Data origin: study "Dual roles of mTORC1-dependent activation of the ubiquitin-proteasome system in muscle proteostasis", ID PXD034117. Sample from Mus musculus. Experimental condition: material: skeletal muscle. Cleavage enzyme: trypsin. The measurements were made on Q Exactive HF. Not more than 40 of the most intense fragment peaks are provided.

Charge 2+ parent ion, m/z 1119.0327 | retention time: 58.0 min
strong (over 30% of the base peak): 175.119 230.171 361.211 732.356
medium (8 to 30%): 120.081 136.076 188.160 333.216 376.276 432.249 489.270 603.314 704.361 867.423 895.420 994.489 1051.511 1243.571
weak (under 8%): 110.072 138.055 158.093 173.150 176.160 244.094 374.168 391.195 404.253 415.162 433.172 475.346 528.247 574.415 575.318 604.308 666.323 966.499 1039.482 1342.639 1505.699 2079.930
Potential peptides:
1) [TMT6plex]-MAGNEYVGFSNATFQSER, probability 0.99
PTMs: a TMT 6/10/11-plex tag on the N-terminus | Share of listed intensity explained: 84% | Bond coverage: 12 of 17 | From protein: Glutaminase kidney isoform, mitochondrial (Gls, D3Z7P3) | Position in protein: 370-387 | Precursor neutral mass: 2236.051 Da | Residues whose order the peaks leave open: S10-T13, F14-Q15, S16-E17
Labelled peaks: {"imm F": 120.081, "imm Y": 136.076, "y1-NH3": 158.093, "y1": 175.119, "whole tag": 230.171, "int. NE": 244.094, "a1": 333.216, "b1": 361.211, "y3-NH3": 374.168, "y3": 391.195, "a2": 404.253, "b2": 432.249, "b3": 489.270, "a4": 575.318, "b4": 603.314, "y5": 666.323, "a5": 704.361, "b5": 732.356, "a6": 867.423, "b6": 895.420, "a7": 966.499, "b7": 994.489, "y9": 1039.482, "b8": 1051.511, "y11": 1243.571, "y12": 1342.639, "y13": 1505.699}